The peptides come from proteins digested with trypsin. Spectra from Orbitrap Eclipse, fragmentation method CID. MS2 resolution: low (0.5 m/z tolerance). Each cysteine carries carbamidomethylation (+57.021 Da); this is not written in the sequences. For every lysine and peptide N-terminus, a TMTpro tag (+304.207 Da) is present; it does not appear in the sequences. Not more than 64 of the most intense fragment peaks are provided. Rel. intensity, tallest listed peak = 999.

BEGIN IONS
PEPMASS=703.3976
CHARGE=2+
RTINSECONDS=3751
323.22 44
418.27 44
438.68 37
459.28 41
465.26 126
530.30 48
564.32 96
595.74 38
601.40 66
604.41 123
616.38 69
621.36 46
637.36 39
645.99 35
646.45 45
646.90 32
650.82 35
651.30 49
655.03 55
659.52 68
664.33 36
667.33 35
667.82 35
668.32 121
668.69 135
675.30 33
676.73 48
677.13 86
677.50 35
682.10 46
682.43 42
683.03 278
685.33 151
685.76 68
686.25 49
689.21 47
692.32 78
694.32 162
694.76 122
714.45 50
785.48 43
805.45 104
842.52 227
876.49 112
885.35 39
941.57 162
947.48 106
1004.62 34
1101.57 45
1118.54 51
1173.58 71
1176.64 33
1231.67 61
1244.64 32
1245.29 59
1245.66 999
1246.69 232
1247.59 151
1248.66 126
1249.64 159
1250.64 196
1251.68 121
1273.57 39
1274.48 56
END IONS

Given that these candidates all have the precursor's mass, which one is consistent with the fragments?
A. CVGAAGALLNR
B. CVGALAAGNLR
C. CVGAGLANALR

The answer is B, CVGALAAGNLR. Matching b and y ions: 10 for A, 17 for B and 10 for C.

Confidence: near certain, 99%
Explained peaks:
459.28  y4
465.26  b1
530.30  y5
564.32  b2
601.40  y6
621.36  b3
664.33  a4
692.32  b4
694.32  precursor-H2O^2
714.45  y7
785.48  y8
805.45  b5
842.52  y9
876.49  b6
941.57  y10
947.48  b7
1004.62  b8
1101.57  b9-NH3
1118.54  b9
1231.67  b10